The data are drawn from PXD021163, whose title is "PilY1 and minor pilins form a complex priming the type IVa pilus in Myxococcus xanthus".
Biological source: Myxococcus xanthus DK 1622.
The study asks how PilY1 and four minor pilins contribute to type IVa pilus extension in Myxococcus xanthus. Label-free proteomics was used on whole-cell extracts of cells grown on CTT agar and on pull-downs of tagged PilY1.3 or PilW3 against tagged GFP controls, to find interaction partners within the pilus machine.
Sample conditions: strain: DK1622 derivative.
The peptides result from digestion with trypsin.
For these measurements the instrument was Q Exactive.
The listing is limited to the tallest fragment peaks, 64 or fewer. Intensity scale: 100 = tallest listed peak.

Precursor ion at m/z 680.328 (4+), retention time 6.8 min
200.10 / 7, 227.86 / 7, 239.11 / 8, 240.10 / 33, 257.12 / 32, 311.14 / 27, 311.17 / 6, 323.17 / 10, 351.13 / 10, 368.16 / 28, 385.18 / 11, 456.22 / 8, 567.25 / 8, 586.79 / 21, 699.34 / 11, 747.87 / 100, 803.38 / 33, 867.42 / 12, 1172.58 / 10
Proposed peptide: QAQQQQQQQQPPQPAHGGGGQQHAR
Probability correct: 0.90
Next best: -
Bond coverage: 6 of 24; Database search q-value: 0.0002; Observed mass: 2717.283 Da
Assignments: 200.10 (b2+); 257.12 (internal-QQ); 311.14 (b3-NH3+); 323.17 (internal-QPP); 385.18 (internal-QQQ); 456.22 (b4+); 567.25 (b5-NH3+); 586.79 (y12++); 699.34 (y14++); 747.87 (y15++); 803.38 (y16-NH3++); 867.42 (y9+); 1172.58 (y12+)